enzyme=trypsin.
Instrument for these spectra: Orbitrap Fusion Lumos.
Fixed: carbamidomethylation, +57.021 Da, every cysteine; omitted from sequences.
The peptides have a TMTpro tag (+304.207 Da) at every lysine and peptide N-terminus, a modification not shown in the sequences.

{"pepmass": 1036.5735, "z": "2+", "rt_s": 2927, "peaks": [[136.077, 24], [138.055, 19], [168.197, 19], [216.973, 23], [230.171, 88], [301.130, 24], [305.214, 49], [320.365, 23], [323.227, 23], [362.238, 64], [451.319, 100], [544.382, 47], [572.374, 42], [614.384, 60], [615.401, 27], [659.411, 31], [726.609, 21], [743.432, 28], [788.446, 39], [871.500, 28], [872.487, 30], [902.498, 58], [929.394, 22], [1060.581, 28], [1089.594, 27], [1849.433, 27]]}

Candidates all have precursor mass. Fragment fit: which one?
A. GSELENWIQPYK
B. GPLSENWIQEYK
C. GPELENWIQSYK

Final answer: B, GPLSENWIQEYK.

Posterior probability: 99%
Matched peaks: 451.319 y1 +K; 614.384 y2 +Y; 743.432 y3 +E; 871.500 y4 +Q; 362.238 b1 +G; 572.374 b3 +PL; 659.411 b4 +S; 788.446 b5 +E; 902.498 b6 +N; 544.382 a3; 301.130 internal NW; 136.077 Imm-Y; 305.214 whole tag